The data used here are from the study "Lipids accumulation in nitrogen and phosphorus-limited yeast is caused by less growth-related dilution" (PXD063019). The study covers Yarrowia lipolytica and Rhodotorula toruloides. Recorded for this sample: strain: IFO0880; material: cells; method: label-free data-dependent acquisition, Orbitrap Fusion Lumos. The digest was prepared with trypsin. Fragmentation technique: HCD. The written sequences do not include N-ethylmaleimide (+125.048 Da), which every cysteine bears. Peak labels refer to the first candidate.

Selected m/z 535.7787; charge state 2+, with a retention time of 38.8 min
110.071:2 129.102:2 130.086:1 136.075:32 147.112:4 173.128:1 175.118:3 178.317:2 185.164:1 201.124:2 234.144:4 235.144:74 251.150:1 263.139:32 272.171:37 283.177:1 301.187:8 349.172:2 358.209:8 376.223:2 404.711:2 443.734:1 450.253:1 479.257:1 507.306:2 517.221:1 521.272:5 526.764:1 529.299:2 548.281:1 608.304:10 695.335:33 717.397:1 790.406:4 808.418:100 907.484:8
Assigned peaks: 129.102 [y1-H2O] | 130.086 [y1-NH3] | 136.075 [imm. Y] | 147.112 [y1] | 173.128 [internal LS-CO] | 201.124 [internal LS] | 235.144 [a2] | 263.139 [b2] | 283.177 [y3-H2O] | 301.187 [y3] | 358.209 [y4] | 376.223 [b3] | 404.711 [y8++] | 521.272 [y5] | 608.304 [y6] | 695.335 [y7] | 790.406 [y8-H2O] | 808.418 [y8] | 907.484 [y9]
Putative IDs:
- YVLSSYGPGK (firm, 99%)
PTMs: none | Chemical formula: C50H75N11O15 | Monoisotopic mass: 1069.5444 Da | Mass error: -1.5 ppm | Intensity explained: 83% | Cleavages seen: 8 of 9 | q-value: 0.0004 | Stretches of unproven order: P8-G9